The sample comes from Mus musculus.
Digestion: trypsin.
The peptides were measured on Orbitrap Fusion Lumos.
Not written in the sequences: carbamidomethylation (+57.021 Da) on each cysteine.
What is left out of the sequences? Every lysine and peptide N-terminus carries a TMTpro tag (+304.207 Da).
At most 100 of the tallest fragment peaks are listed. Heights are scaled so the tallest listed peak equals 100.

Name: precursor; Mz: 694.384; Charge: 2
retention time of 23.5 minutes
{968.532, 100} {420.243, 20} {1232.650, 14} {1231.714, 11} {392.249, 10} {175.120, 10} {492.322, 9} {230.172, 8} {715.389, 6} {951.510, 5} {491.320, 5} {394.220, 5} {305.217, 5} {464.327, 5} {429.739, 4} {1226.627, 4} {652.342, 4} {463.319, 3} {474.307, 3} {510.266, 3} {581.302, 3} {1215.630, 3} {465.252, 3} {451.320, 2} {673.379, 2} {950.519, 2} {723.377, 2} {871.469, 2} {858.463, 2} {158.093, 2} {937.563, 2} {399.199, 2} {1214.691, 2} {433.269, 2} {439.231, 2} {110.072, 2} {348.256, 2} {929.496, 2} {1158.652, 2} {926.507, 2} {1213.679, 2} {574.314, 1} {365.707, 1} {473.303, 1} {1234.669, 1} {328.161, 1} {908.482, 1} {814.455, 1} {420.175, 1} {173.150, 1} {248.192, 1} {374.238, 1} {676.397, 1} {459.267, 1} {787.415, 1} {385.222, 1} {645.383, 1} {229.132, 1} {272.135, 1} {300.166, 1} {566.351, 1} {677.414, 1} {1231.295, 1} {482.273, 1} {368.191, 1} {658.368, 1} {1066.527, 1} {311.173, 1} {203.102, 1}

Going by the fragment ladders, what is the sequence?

For the precursor at m/z 694.384 in charge state 2+, the neutral mass is 1386.753 Da.

y series (read from the C-terminus; start 19.018, water plus a proton):
y1 175.120: +156.102 = R
y? 459.267: +284.147 = a mass that would fit F + H, or Q + R
y? 658.368: +199.101 = a mass that would fit A + Q
y? 715.389: +57.021 = G
y? 814.455: +99.066 = V
y? 871.469: +57.014 = G
y? 968.532: +97.063 = P
Step from the final y ion to the whole peptide (MH+): 419.23 = D with the terminal +304.21

b ladder from the N-terminus, baseline proton = 1.007:
b1 420.243: +419.236 = D with the terminal +304.21
b3 574.314: +154.071 = a mass that would fit G + P
b4 673.379: +99.065 = V
b? 787.415: +114.036 = tentatively N, or G + G
b? 858.463: +71.048 = A
b? 929.496: +71.033 = A

Across the two ladders, b 787.415 to the complement of y 658.368: 57.01 = G

Putting the steps together: DPGVGGAA{284.147}R. This is not a full sequence.

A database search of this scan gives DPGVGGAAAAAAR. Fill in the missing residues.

284.147: AAAA, 284.148 by calculation
Whole peptide: calculated 1386.754 Da, measured 1386.753.

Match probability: 99%
Matched peaks: 175.12: y1; 459.27: y5; 658.37: y8; 715.39: y9; 814.46: y10; 871.47: y11; 968.53: y12; 420.24: b1; 574.31: b3; 673.38: b4; 787.42: b6; 858.46: b7; 929.50: b8; 158.09: y1-NH3; 229.13: y2-NH3; 300.17: y3-NH3; 951.51: y12-NH3; 392.25: a1; 311.17: int(PGVG); 368.19: int(PGVGG); 439.23: int(PGVGGA); 305.22: tag ion